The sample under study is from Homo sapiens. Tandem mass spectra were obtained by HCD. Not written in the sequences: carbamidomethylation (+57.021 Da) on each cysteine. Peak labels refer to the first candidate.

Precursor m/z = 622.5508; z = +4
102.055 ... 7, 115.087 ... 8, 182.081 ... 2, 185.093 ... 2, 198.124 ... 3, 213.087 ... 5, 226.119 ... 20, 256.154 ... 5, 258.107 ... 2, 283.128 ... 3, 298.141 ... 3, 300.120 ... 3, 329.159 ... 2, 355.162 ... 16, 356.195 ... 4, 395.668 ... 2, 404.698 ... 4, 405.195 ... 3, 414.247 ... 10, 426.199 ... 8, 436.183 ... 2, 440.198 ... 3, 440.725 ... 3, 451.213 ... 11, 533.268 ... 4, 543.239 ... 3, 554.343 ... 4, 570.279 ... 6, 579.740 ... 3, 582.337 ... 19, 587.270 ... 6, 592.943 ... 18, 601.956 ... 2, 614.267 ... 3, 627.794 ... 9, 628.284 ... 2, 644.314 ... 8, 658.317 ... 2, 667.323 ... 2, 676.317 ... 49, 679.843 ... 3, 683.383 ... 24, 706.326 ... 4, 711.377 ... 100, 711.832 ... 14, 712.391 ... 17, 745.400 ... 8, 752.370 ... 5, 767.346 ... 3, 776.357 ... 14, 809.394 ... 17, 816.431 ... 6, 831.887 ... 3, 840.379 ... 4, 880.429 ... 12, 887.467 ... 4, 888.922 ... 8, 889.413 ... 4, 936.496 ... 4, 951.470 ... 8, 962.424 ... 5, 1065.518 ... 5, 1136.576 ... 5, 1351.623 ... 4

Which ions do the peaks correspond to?
y7 at 752.370; y8 at 809.394; y8++ at 405.195; y9 at 880.429; y9++ at 440.725; y10 at 951.470; y12++ at 570.279; y13++ at 627.794; y14 at 1351.623; y14++ at 676.317; y14+++ at 451.213; y15++ at 711.832; y16++ at 776.357; y17++ at 840.379; y18++ at 888.922; y18+++ at 592.943; b4 at 414.247; b5++ at 256.154; b6 at 582.337; b7 at 711.377; b7++ at 356.195; b9 at 936.496; b10 at 1065.518; b10++ at 533.268; b11 at 1136.576; y8-CH4SO at 745.400; y9-CH4SO at 816.431; y10-CH4SO at 887.467; y14-CH4SO++ at 644.314; y14-H2O++ at 667.323; y16-H2O++ at 767.346; y17-NH3++ at 831.887; a6 at 554.343; a7 at 683.383; internal PD-CO at 185.093; internal PQ-CO at 198.124; internal PD at 213.087; internal PQ at 226.119; internal QE at 258.107; internal PAE at 298.141; internal PDS at 300.120; internal EPQ at 355.162; internal AEPQ at 426.199; internal PDSTAA at 543.239; imm. E at 102.055

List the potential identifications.
SRVAPAEPQEAPDSTAAGGSASKRM[+15.9949]
P(correct): 0.99
Could also be: none